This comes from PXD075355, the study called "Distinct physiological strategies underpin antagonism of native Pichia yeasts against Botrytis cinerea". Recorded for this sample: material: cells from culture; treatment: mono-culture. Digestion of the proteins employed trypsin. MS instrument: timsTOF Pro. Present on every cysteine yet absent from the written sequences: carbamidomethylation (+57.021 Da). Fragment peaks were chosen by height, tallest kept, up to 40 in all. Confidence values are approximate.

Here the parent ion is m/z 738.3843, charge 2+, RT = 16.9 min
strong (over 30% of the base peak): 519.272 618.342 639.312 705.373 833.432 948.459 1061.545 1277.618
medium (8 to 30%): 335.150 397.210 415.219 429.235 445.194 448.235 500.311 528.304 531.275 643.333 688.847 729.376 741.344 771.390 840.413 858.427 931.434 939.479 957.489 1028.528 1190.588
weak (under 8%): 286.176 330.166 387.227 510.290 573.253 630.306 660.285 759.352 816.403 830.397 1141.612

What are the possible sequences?
VVSEIDQSVAICR, probability 0.99

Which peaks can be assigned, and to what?
948.46,y8
705.37,y6
519.27,y4
833.43,y7
1277.62,y11
1061.55,y9
618.34,y5
639.31,y11(2+)
415.22,b4
335.15,y2
528.30,b5
448.24,y3
397.21,b4-18
1190.59,y10
729.38,p-18(2+)
643.33,b6
500.31,a5
771.39,b7
858.43,b8
688.85,y12(2+)
445.19,SEID internal
931.43,y8-17
429.24,VSEI internal
531.28,y9(2+)
957.49,b9
1028.53,b10
840.41,b8-18
939.48,b9-18
816.40,y7-17
1141.61,b11
387.23,a4
286.18,b3
630.31,y11-18(2+)
510.29,b5-18
330.17,SEI internal

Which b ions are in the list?
b3, b4, b5, b6, b7, b8, b9, b10 and b11.

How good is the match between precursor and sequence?
Against the calculated m/z of 738.3798, the error is +6.1 ppm.